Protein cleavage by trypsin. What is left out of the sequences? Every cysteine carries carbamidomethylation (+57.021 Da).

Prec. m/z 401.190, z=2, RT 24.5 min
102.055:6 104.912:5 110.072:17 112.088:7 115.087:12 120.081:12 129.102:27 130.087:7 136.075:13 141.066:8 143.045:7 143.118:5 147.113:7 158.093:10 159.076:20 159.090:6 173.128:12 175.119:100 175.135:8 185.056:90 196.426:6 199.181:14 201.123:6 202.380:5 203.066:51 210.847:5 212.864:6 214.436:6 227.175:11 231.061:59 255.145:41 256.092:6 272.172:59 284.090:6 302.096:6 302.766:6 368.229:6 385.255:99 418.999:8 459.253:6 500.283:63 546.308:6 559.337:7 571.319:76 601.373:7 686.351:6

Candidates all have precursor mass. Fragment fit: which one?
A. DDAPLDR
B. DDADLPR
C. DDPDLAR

Best fit: B

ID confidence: 99%
What each peak is: 175.119 -> y1 | 272.172 -> y2 | 385.255 -> y3 | 500.283 -> y4 | 571.319 -> y5 | 686.351 -> y6 | 231.061 -> b2 | 302.096 -> b3 | 158.093 -> y1-NH3 | 255.145 -> y2-NH3 | 368.229 -> y3-NH3 | 284.090 -> b3-H2O | 203.066 -> a2 | 112.088 -> immonium R-NH3